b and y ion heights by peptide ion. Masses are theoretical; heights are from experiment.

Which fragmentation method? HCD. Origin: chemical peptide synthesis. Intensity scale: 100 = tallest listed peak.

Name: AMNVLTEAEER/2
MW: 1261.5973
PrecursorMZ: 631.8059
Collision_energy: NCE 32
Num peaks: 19
175.1190 13 y_1
203.0849 29 b_2
304.1616 13 y_2
317.1278 55 b_3
367.6694 1 y_6++
416.1962 18 b_4
433.2041 6 y_3
473.7456 1 y_8++
504.2412 20 y_4
529.2803 2 b_5
596.2874 1 y_10++
630.3279 1 b_6
633.2839 17 y_5
734.3315 72 y_6
830.4077 6 b_8
847.4156 100 y_7
946.4840 16 y_8
1060.5270 30 y_9
1191.5674 1 y_10

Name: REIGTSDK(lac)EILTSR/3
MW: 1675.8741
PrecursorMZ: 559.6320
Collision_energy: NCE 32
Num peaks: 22
175.1190 100 y_1
238.6450 1 y_4++
262.1510 10 y_2
286.1510 15 b_2
363.1987 37 y_3
399.2350 14 b_3
456.2565 3 b_4
459.7664 1 y_7++
476.2827 49 y_4
480.2433 3 b_8++
544.7646 2 b_9++
557.3042 9 b_5
560.7958 2 y_9++
589.3668 38 y_5
644.3362 7 b_6
718.4094 28 y_6
759.3632 31 b_7
918.5255 5 y_7
959.4792 11 b_8
1033.5524 2 y_8
1088.5219 16 b_9
1201.6060 6 b_10

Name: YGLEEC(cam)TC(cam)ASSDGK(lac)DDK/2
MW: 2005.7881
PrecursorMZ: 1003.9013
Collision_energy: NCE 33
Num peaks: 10
221.0921 51 b_2
262.1397 31 y_2
334.1761 33 b_3
377.1667 42 y_3
463.2187 37 b_4
634.3043 88 y_5
749.3312 28 y_6
836.3632 48 y_7
923.3953 100 y_8
994.4324 88 y_9

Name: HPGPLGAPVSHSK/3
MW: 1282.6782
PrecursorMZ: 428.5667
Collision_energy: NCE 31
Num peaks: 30
147.1128 10 y_1
195.1002 7 b_4++
229.6215 2 y_4++
234.1448 15 y_2
235.1190 40 b_2
251.6423 3 b_5++
280.1530 8 b_6++
292.1404 12 b_3
315.6715 2 b_7++
327.6821 100 y_6++
363.2007 3 y_7++
371.2037 11 y_3
389.1932 12 b_4
391.7114 4 y_8++
457.2481 1 b_10++
458.2358 41 y_4
496.7798 4 y_10++
502.2773 4 b_5
525.2905 2 y_11++
557.3042 35 y_5
559.2987 87 b_6
573.8170 8 y_12++
630.3358 36 b_7
654.3569 98 y_6
725.3940 5 y_7
727.3886 1 b_8
782.4155 10 y_8
895.4996 2 y_9
913.4890 1 b_10
992.5524 1 y_10

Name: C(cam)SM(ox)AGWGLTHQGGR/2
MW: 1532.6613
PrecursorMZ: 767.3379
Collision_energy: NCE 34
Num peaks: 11
175.1190 15 y_1
289.1619 41 y_3
417.2205 30 y_4
554.2794 29 y_5
643.8066 7 y_12++
655.3270 52 y_6
768.4111 24 y_7
825.4326 100 y_8
1011.5119 35 y_9
1068.5333 88 y_10
1139.5704 53 y_11

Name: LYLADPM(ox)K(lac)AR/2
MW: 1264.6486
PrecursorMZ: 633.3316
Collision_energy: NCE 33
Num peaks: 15
175.1190 26 y_1
246.1561 5 y_2
277.1547 80 b_2
345.6838 24 y_5++
390.2387 14 b_3
403.1973 5 y_6++
446.2722 4 y_3
461.2758 2 b_4
495.2579 2 y_8++
593.3076 3 y_4
690.3604 100 y_5
805.3873 26 y_6
876.4244 45 y_7
989.5084 38 y_8
1152.5718 3 y_9

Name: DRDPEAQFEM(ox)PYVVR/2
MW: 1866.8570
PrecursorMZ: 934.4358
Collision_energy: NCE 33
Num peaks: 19
175.1190 52 y_1
272.1353 19 b_2
274.1874 10 y_2
373.2558 8 y_3
387.1623 100 b_3
613.2576 21 b_5
618.2535 5 b_10++
633.3719 18 y_5
684.2947 7 b_6
780.4073 9 y_6
812.3533 12 b_7
876.9223 33 y_14++
1056.5183 6 y_8
1088.4644 31 b_9
1184.5769 4 y_9
1235.4998 11 b_10
1255.6140 9 y_10
1481.7094 21 y_12
1596.7363 6 y_13

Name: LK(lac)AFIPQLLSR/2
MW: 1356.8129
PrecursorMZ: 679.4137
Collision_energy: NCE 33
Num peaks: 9
175.1190 15 y_1
314.2074 33 b_2
375.2350 4 y_3
385.2445 29 b_3
532.3130 10 b_4
713.4304 77 y_6
826.5145 18 y_7
973.5829 39 y_8
1044.6200 100 y_9

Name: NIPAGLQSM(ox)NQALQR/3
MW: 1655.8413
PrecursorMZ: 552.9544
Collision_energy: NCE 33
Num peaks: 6
175.1190 9 y_1
228.1343 58 b_2
325.1870 4 b_3
396.2242 4 b_4
453.2456 100 b_5
487.2987 3 y_4

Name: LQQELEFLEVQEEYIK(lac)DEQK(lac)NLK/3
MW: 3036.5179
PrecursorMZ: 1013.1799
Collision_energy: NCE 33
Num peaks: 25
147.1128 20 y_1
242.1499 26 b_2
260.1969 11 y_2
370.2085 12 b_3
374.2398 41 y_3
499.2511 18 b_4
573.8037 15 y_8++
574.3559 39 y_4
612.3351 15 b_5
630.3457 4 y_9++
702.4145 22 y_5
711.8774 3 y_10++
741.3777 25 b_6
831.4570 41 y_6
888.4462 30 b_7
946.4840 100 y_7
1001.5302 17 b_8
1130.5729 29 b_9
1146.6001 88 y_8
1213.6023 6 y_18++
1229.6412 10 b_10
1259.6842 43 y_9
1422.7474 28 y_10
1551.7900 17 y_11
1680.8326 16 y_12

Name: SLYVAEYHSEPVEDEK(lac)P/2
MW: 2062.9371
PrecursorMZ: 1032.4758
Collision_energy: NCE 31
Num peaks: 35
116.0706 50 y_1
201.1234 23 b_2
316.1867 100 y_2
364.1867 44 b_3
463.2551 12 b_4
534.2922 7 b_5
560.2562 2 y_4
590.2695 2 b_10++
638.7958 3 b_11++
663.3348 7 b_6
689.2988 3 y_5
701.3121 1 y_11++
765.8334 2 y_12++
788.3672 2 y_6
801.3519 1 y_13++
810.3648 1 b_14++
826.3981 7 b_7
874.8861 1 b_15++
885.4200 17 y_7
963.4570 18 b_8
974.9442 3 b_16++
1014.4626 9 y_8
1050.4891 13 b_9
1101.4946 1 y_9
1179.5317 62 b_10
1238.5536 4 y_10
1276.5845 4 b_11
1375.6528 29 b_12
1401.6168 2 y_11
1504.6954 23 b_13
1530.6594 5 y_12
1601.6965 3 y_13
1619.7224 13 b_14
1748.7650 40 b_15
1948.8811 5 b_16

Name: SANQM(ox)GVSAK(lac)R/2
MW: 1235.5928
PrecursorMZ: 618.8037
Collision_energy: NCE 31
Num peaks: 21
159.0764 21 b_2
175.1190 38 y_1
273.1194 11 b_3
375.2350 16 y_2
401.1779 14 b_4
418.7184 1 y_7++
446.2722 22 y_3
482.7477 2 y_8++
533.3042 87 y_4
539.7691 3 y_9++
548.2133 8 b_5
575.2877 12 y_10++
605.2348 2 b_6
632.3726 20 y_5
689.3940 100 y_6
704.3032 2 b_7
791.3352 1 b_8
836.4294 46 y_7
964.4880 7 y_8
1062.4884 2 b_10
1078.5310 2 y_9

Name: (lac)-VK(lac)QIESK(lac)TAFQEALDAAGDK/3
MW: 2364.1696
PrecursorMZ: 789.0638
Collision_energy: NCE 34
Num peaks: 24
147.1128 9 y_1
172.0968 14 b_1
262.1397 8 y_2
319.1612 32 y_3
372.2129 100 b_2
390.1983 27 y_4
461.2354 40 y_5
500.2715 28 b_3
576.2624 50 y_6
601.3192 3 b_9++
613.3555 40 b_4
689.3464 38 y_7
742.3981 9 b_5
760.3835 54 y_8
812.3967 5 y_15++
829.4302 25 b_6
889.4261 64 y_9
1017.4847 29 y_10
1164.5531 44 y_11
1235.5902 26 y_12
1336.6379 25 y_13
1536.7540 4 y_14
1623.7860 3 y_15
1752.8286 3 y_16

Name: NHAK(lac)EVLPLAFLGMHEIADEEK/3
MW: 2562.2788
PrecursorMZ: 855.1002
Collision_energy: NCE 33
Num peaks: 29
147.1128 51 y_1
252.1091 94 b_2
276.1554 22 y_2
323.1462 45 b_3
432.7323 26 b_7++
481.2587 41 b_8++
485.7274 18 y_8++
520.2249 9 y_4
523.2623 26 b_4
573.3193 17 b_10++
579.7584 13 y_10++
591.2620 14 y_5
652.3049 40 b_5
704.3461 12 y_6
751.3734 63 b_6
797.4265 8 b_14++
833.3887 29 y_7
850.4216 40 y_15++
864.4574 100 b_7
956.4979 11 y_17++
970.4476 39 y_8
1101.4882 12 y_9
1145.6313 31 b_10
1158.5095 71 y_10
1271.5936 30 y_11
1292.6997 12 b_11
1418.6620 28 y_12
1489.6991 22 y_13
1699.8359 25 y_15